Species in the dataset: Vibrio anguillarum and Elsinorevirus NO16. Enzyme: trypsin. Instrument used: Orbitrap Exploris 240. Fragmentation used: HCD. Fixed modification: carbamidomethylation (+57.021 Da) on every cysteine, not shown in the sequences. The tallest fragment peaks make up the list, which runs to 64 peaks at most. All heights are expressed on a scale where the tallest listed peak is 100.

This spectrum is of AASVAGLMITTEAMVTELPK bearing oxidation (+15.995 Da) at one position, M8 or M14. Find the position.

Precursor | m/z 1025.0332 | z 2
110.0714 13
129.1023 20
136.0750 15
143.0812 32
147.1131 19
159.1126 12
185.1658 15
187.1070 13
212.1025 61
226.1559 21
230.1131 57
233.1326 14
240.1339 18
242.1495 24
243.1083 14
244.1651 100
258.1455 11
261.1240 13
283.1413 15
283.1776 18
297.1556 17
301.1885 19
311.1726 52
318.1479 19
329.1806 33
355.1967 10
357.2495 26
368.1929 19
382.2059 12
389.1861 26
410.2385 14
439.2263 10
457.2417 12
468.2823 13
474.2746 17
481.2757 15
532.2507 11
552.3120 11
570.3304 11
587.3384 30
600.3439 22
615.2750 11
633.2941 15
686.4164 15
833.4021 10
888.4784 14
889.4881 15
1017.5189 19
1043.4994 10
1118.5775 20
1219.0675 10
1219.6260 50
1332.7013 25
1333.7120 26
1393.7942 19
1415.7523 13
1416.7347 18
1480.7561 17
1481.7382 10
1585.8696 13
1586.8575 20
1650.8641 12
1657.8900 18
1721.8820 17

Fits M8, not M14: y10+ at 1118.5775, y11+ at 1219.6260 and y12+ at 1332.7013. The modification resides on M8; written in full, AASVAGLM(+15.99)ITTEAMVTELPK.

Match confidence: 99%
Peak identities:
- y1+, 147.1131
- y2+, 244.1651
- y3+, 357.2495
- y5+, 587.3384
- y6+, 686.4164
- y8+, 888.4784
- y9+, 1017.5189
- y10+, 1118.5775
- y11+, 1219.6260
- y12+, 1332.7013
- b2+, 143.0812
- b3+, 230.1131
- b4+, 329.1806
- b6+, 457.2417
- b7+, 570.3304
- y1-H2O+, 129.1023
- y2-H2O+, 226.1559
- y4-H2O+, 468.2823
- b3-H2O+, 212.1025
- b4-H2O+, 311.1726
- b5-H2O+, 382.2059
- b6-H2O+, 439.2263
- b7-H2O+, 552.3120
- a4+, 301.1885
- int SV-CO, 159.1126
- int SV, 187.1070
- int LM(+15.99)-CO, 233.1326
- int ASV-H2O, 240.1339
- int AGL, 242.1495
- int ASV, 258.1455
- int LM(+15.99), 261.1240
- int GLM(+15.99), 318.1479
- int AGLM(+15.99), 389.1861
- y8+ isotope, 889.4881
- y12+ isotope, 1333.7120